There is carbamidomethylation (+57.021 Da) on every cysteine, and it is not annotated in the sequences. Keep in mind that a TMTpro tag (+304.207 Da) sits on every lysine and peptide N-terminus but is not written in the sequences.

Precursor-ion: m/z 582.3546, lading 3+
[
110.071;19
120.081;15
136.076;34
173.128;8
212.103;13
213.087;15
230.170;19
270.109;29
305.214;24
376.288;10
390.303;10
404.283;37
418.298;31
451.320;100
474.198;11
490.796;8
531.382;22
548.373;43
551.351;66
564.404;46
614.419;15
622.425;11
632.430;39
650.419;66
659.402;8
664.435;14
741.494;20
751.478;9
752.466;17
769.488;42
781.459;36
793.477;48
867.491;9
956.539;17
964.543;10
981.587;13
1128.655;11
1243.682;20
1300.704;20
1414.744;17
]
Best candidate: VFLEYIQPK (almost certain, 99%)
Mods: only the fixed ones
Formula: C72[13C]14H135N13[15N]4O20
Monoisotopic mass: 1744.0420 Da
Precursor mass error: -0.0 ppm
Intensity explained: 42%
Bond coverage: 7 of 8
Taxon: Mus musculus
Order taken from the database: I6-Q7
Identified fragments:
[
110.071;19 unassigned
120.081;15 F immonium
136.076;34 Y immonium
173.128;8 unassigned
212.103;13 unassigned
213.087;15 unassigned
230.170;19 unassigned
270.109;29 unassigned
305.214;24 intact tag
376.288;10 a1
390.303;10 unassigned
404.283;37 b1
418.298;31 unassigned
451.320;100 y1
474.198;11 unassigned
490.796;8 unassigned
531.382;22 unassigned
548.373;43 y2
551.351;66 b2
564.404;46 unassigned
614.419;15 unassigned
622.425;11 unassigned
632.430;39 unassigned
650.419;66 unassigned
659.402;8 y3-NH3
664.435;14 b3
741.494;20 unassigned
751.478;9 unassigned
752.466;17 unassigned
769.488;42 unassigned
781.459;36 unassigned
793.477;48 b4
867.491;9 unassigned
956.539;17 b5
964.543;10 unassigned
981.587;13 unassigned
1128.655;11 unassigned
1243.682;20 unassigned
1300.704;20 unassigned
1414.744;17 unassigned
]

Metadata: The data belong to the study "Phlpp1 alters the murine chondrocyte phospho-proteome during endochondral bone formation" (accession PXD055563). The origin of the sample is Mus musculus. Sample details: material: chondrocytes; extract: total protein (unenriched); fraction: 08. Digestion was done with trypsin. Spectra from Orbitrap Fusion Lumos.